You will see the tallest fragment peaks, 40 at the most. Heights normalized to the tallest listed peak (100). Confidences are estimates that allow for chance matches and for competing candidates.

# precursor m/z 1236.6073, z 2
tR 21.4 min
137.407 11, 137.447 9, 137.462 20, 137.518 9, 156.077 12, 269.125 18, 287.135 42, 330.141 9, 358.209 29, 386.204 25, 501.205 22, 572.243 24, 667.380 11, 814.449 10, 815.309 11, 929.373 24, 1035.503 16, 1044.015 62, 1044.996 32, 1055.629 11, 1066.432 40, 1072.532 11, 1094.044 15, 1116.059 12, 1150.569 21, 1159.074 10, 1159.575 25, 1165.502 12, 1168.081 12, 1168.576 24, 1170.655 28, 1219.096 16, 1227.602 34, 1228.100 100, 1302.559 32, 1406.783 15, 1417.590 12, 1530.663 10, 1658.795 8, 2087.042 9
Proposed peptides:
1) ATNVPLAFKIDHVHNNEAGNSSH (99%)
PTMs: none
Calculated mass: 2471.1942 Da
Bonds covered: 15 of 22
Species: Cellulophaga lytica
Measured neutral mass: 2471.200 Da
Order taken from the database: A1-T2, P5-A7, N15-E17, G19-N20
Labelled peaks: 156.077 -> y1, 269.125 -> b3-H2O, 287.135 -> b3, 330.141 -> y3, 358.209 -> a4, 386.204 -> b4, 501.205 -> y5, 572.243 -> y6, 667.380 -> b7, 814.449 -> b8, 929.373 -> y9, 1035.503 -> y19-NH3++, 1044.015 -> y19++, 1055.629 -> b10, 1066.432 -> y10, 1150.569 -> y21++, 1159.074 -> b22++, 1159.575 -> b22++ M+1, 1165.502 -> y11, 1170.655 -> b11, 1227.602 -> p-H2O++, 1228.100 -> p-NH3++, 1302.559 -> y12, 1406.783 -> b13, 1417.590 -> y13, 1530.663 -> y14

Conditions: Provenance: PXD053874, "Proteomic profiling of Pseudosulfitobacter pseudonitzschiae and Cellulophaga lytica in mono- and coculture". Species in the dataset: Cellulophaga lytica and Pseudosulfitobacter pseudonitzschiae. Sample details: material: cells from agar colonies; medium: RMAR agar (1.2% agar). Digestion of the proteins employed trypsin. These are HCD spectra acquired on Orbitrap Exploris 480.